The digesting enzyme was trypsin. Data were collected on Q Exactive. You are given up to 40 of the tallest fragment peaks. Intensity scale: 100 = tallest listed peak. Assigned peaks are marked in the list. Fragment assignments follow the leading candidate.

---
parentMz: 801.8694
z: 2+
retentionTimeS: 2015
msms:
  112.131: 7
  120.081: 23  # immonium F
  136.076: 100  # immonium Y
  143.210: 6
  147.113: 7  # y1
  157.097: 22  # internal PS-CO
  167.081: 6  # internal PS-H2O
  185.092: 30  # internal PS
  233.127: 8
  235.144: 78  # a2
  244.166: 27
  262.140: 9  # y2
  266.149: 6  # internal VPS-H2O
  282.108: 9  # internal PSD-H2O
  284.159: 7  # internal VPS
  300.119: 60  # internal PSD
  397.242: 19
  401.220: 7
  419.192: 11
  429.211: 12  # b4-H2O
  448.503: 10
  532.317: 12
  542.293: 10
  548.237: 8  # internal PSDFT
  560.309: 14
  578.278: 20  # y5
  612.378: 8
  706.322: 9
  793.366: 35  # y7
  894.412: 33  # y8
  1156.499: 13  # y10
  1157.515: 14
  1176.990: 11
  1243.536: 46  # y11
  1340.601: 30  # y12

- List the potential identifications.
  YVPSDFTSQSTQDK, 0.99

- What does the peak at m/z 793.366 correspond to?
  m/z 793.366 = y7; the last 7 residues (SQSTQDK), charge 1+.